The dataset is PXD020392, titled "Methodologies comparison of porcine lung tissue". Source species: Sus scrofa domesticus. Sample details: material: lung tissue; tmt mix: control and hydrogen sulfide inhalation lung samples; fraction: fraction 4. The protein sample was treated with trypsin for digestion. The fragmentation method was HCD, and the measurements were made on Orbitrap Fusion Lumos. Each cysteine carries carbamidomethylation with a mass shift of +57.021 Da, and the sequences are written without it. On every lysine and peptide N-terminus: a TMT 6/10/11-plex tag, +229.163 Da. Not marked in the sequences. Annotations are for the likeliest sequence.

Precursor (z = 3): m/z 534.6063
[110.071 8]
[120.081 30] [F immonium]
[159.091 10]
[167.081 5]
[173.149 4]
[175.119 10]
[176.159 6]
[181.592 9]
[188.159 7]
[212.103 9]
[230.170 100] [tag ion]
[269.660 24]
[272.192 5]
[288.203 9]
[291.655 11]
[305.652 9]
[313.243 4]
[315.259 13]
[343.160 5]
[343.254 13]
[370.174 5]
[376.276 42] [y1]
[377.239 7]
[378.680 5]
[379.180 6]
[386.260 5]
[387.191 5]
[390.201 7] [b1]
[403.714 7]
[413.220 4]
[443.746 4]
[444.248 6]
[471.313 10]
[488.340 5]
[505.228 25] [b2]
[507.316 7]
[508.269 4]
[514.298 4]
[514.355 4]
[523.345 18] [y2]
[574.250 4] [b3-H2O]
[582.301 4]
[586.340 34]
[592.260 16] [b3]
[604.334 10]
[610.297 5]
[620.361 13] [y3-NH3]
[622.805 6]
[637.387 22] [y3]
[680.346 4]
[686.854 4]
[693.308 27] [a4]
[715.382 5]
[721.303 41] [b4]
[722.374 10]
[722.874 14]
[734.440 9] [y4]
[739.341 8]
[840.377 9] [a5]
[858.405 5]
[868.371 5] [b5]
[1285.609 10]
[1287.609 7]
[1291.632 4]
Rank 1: CDSEFPNFK
Assignment confidence: confident
Formula: C66[13C]8H110N14[15N]2O21S | Mass error: +0.6 ppm | Matched intensity: 49% | Bonds covered: 8 of 8 | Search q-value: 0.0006 | Precursor neutral mass: 1600.797 Da | Order taken from the database: none